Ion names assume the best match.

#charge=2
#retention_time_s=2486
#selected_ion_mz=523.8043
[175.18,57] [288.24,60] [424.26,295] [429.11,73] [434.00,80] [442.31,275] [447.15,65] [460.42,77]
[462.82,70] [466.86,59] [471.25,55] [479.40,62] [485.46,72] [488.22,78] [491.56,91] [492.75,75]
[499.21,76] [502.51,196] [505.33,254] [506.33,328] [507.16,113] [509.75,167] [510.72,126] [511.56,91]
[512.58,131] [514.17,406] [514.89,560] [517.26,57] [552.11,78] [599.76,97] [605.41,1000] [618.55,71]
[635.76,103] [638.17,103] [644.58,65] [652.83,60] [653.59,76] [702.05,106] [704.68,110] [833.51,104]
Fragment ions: 175.18 [y1 +R]; 605.41 [y5]; 704.68 [y6 +V]; 442.31 [b5]; 424.26 [b5-H2O]; 514.89 [prec-H2O++]
Peptide candidates:
* LGATVPIYGR - 99%
Monoisotopic mass: 1045.5920 Da
Precursor mass error: +1.9 ppm
Observed mass: 1045.594 Da

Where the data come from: The sample originates from Magallana gigas. Recorded for this sample: material: gill mitochondria. Digestion: trypsin. Tandem mass spectra were obtained by CID. MS2 resolution: low (0.5 m/z tolerance).